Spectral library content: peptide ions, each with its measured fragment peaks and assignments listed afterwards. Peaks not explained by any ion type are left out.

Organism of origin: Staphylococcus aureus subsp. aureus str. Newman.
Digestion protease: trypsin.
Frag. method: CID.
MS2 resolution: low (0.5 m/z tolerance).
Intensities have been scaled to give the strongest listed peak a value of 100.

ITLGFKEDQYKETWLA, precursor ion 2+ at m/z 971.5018
727.15 12 b_12++
747.45 13 y_6
777.70 20 b_13++
789.33 15 b_7
808.27 7 y_13++
864.73 11 y_14++
870.75 59 b_14++
904.73 39 b_8
905.71 22 b_8 isotope
918.24 46 b_15-H2O++
927.29 100 b_15++
962.56 9 parent-H2O++
1032.51 19 b_9
1038.61 13 y_8
1153.68 7 y_9
1177.78 7 b_10-H2O
1195.68 29 b_10
1196.59 16 b_10 isotope
1282.65 8 y_10
1323.88 13 b_11
1410.84 9 y_11
1411.83 7 y_11 isotope
1435.88 6 b_12-NH3
1452.82 10 b_12
1525.83 14 a_13
1553.89 8 b_13
Assignment confidence: almost certain, 99%

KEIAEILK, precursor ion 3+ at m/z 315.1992
147.15 15 y_1
187.14 25 y_3++
221.54 41 b_4++
251.67 15 y_4++
260.19 36 y_2
286.15 100 b_5++
342.89 19 b_6++
371.22 54 b_3
372.29 4 b_3 isotope
373.39 100 y_3
442.26 55 b_4
484.35 26 y_4-H2O
502.35 35 y_4
571.41 44 b_5
572.43 5 b_5 isotope
Assignment confidence: almost certain, 99%

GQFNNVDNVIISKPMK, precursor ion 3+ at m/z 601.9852
186.18 3 b_2
540.54 4 y_14+++
573.07 7 y_10++
590.63 33 y_5
591.52 1 y_5 isotope
622.68 5 y_11++
679.71 7 y_12++
703.62 2 y_6
736.64 26 y_13++
810.23 100 y_14++
Assignment confidence: almost certain, 99%

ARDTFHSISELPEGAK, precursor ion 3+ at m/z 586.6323
275.19 18 y_3
364.78 44 b_6++
408.29 95 b_7++
455.78 60 b_8-H2O++
464.77 22 b_8++
499.43 22 b_9-H2O++
501.30 32 y_5
502.28 13 y_5 isotope
508.41 24 b_9++
563.88 39 b_10-H2O++
572.90 34 b_10++
591.32 17 b_5
614.37 26 y_6
620.46 17 b_11-H2O++
629.53 28 b_11++
728.33 22 b_6
733.35 15 b_13-H2O++
742.53 36 b_13++
743.42 17 y_7
762.06 15 b_14-H2O++
806.72 19 b_15++
830.44 100 y_8
831.42 29 y_8 isotope
943.56 28 y_9
944.55 8 y_9 isotope
1030.52 22 y_10
1031.54 10 y_10 isotope
Assignment confidence: almost certain, 99%

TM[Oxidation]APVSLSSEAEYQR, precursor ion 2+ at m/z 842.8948
320.16 15 b_3
466.32 23 y_3
516.35 19 b_5
595.38 16 y_4
666.35 29 y_5
683.63 31 y_12++
698.38 23 b_7-H2O
716.50 23 b_7
719.10 83 y_13++
795.55 16 y_6
834.08 78 parent-H2O++
882.41 35 y_7
883.47 23 y_7 isotope
969.52 100 y_8
970.51 38 y_8 isotope
1082.69 33 y_9
1169.60 63 y_10
1170.65 39 y_10 isotope
1365.76 97 y_12
1366.76 57 y_12 isotope
1436.82 36 y_13
1437.84 31 y_13 isotope
Assignment confidence: almost certain, 99%

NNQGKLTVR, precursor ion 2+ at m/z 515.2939
175.13 8 y_1
212.06 2 b_2-NH3
229.10 3 b_2
257.10 9 y_2-NH3
274.22 5 y_2
340.12 2 b_3-NH3
375.23 12 y_3
397.19 4 b_4-NH3
414.33 3 b_4
458.40 12 y_8++
470.36 4 y_4-H2O
488.27 25 y_4
506.66 100 parent-H2O++
525.24 2 b_5-NH3
616.48 3 y_5
673.47 25 y_6
674.60 6 y_6 isotope
784.48 2 y_7-NH3
801.61 10 y_7
802.72 2 y_7 isotope
855.44 2 b_8
Assignment confidence: almost certain, 99%